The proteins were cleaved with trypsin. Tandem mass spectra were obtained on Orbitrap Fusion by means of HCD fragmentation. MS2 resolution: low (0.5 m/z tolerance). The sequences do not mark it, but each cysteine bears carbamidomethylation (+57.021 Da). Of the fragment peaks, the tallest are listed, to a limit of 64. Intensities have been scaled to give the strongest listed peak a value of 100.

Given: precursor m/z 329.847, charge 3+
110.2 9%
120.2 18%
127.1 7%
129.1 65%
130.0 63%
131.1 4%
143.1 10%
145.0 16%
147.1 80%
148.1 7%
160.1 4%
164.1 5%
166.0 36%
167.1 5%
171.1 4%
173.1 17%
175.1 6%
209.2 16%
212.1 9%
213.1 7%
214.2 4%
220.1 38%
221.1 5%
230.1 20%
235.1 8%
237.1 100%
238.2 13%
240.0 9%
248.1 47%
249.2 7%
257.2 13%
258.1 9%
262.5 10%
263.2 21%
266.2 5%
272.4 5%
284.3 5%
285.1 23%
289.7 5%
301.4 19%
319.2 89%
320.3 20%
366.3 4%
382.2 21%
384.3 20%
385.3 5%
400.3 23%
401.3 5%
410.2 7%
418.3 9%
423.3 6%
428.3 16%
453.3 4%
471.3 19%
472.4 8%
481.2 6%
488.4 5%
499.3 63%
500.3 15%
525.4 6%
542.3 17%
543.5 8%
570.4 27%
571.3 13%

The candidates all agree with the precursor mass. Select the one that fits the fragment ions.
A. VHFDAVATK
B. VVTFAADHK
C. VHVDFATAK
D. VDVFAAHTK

A, i.e. VHFDAVATK.

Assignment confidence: high
Peak annotations: 237.1 b2 | 319.2 y3 | 147.1 y1 | 129.1 y1-H2O | 499.3 b4 | 248.1 y2 | 570.4 b5 | 384.3 b3 | 120.2 immonium F | 209.2 a2 | 500.3 b4+i | 571.3 b5+i | 110.2 immonium H | 418.3 y4 | 385.3 b3+i | 366.3 b3-H2O